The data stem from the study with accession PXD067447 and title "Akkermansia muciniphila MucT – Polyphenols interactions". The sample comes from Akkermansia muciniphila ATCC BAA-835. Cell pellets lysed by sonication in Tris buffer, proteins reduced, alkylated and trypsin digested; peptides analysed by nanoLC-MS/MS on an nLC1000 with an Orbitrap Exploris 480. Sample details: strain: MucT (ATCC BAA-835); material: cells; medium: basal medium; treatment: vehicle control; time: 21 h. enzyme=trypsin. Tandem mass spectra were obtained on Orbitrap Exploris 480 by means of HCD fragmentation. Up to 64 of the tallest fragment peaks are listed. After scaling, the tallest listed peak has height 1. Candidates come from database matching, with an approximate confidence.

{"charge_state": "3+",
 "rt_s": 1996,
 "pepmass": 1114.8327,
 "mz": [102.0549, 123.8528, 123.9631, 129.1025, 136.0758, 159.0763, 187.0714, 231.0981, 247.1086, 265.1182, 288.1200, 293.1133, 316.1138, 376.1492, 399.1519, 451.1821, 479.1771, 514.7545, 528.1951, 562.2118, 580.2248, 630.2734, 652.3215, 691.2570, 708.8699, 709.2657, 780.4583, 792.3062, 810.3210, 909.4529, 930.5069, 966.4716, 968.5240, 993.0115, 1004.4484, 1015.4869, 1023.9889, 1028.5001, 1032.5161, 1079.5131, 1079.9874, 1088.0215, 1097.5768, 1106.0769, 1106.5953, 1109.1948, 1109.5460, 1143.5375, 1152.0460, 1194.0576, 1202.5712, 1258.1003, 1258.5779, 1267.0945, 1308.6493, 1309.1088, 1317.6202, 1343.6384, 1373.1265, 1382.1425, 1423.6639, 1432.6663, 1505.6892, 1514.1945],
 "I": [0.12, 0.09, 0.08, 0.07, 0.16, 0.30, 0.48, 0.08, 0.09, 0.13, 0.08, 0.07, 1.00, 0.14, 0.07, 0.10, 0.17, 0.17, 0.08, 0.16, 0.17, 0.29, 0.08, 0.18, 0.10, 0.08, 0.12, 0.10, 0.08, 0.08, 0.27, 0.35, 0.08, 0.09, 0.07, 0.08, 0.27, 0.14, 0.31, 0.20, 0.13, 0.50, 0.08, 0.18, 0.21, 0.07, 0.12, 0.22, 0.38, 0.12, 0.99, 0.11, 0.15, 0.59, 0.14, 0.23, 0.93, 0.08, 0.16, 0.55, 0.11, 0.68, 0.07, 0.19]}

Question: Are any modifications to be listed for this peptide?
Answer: Nope.

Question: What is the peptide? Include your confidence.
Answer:
1. DAEYTETETQQDNCQAVIRDFRVPPSSDQ: 0.99

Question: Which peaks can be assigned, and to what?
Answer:
E immonium	102.05
Y immonium	136.08
a2	159.08
b2	187.07
internal TE	231.10
internal YT-18	247.11
internal YT	265.12
a3	288.12
internal EY	293.11
b3	316.11
a4	451.18
b4	479.18
b5-18	562.21
b5	580.22
y6	630.27
y11^2+	652.32
b6-18	691.26
y12^2+	708.87
b6	709.27
b7-18	792.31
b7	810.32
y16^2+	909.45
y17^2+	966.47
y9-17	1015.49
y18^2+	1023.99
y9	1032.52
y19-17^2+	1079.51
y19^2+	1088.02
y20-17^2+	1143.54
y20^2+	1152.05
y21-17^2+	1194.06
y21^2+	1202.57
y22-18^2+	1258.10
y22-17^2+	1258.58
y22^2+	1267.09
y23-17^2+	1309.11
y23^2+	1317.62
y24-18^2+	1373.13
y24^2+	1382.14
y25-18^2+	1423.66
y25^2+	1432.67
y26-17^2+	1505.69
y26^2+	1514.19

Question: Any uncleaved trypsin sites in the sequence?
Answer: 2 skipped, after R19 and R22.

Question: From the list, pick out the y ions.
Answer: y6, y9, y11, y12, y16, y17, y18, y19, y20, y21, y22, y23, y24, y25 and y26.

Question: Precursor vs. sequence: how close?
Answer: The m/z calculates to 1114.8320, so the error is +0.6 ppm.